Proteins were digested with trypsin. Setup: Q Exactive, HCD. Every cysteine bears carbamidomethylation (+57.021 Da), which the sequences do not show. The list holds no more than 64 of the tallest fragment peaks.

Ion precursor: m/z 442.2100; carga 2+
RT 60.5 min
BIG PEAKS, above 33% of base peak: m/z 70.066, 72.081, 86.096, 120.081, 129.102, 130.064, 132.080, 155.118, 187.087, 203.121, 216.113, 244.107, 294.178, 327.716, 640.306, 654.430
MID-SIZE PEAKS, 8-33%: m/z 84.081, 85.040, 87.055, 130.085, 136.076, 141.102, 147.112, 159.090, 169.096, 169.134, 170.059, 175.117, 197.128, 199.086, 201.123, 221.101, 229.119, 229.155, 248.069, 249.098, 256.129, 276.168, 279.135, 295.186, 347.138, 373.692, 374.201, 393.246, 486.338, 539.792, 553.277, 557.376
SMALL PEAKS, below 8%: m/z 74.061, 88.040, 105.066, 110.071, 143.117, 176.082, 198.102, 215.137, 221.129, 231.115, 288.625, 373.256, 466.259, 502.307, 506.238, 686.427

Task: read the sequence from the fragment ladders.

Charge 2+ and m/z 442.2100 put the neutral mass of the precursor at 882.405 Da.

y-ion series, C-terminus onward, starting at 19.018 (water plus a proton):
y1 147.112: +128.094 = K
y2 294.178: +147.066 = F
y3 393.246: +99.068 = V
y4 553.277: +160.031 = C(+57.02)
y5 640.306: +87.029 = S
Last y ion to whole peptide (MH+): 243.11 = a gap that could be D + K, or G + W

The steps fix [gap 243.11]SCVFK, where a mass stands for residues that they leave open.

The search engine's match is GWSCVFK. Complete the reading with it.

243.11 Da is GW, whose residues add up to 243.101.
Whole peptide: calculated 882.406 Da, measured 882.405.

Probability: 99%
Fragment assignments:
  72.08 imm. V
  84.08 imm. K-NH3
  120.08 imm. F
  129.10 y1-H2O
  130.09 y1-NH3
  147.11 y1
  159.09 imm. W
  216.11 a2
  244.11 b2
  276.17 y2-H2O
  294.18 y2
  347.14 internal SCV
  393.25 y3
  553.28 y4
  640.31 y5
Likely interfering peptide: VMPAIVVR (2+), giving y1 175.12, b2 231.12, y3 373.26, y4 486.34, y5 557.38, y6 654.43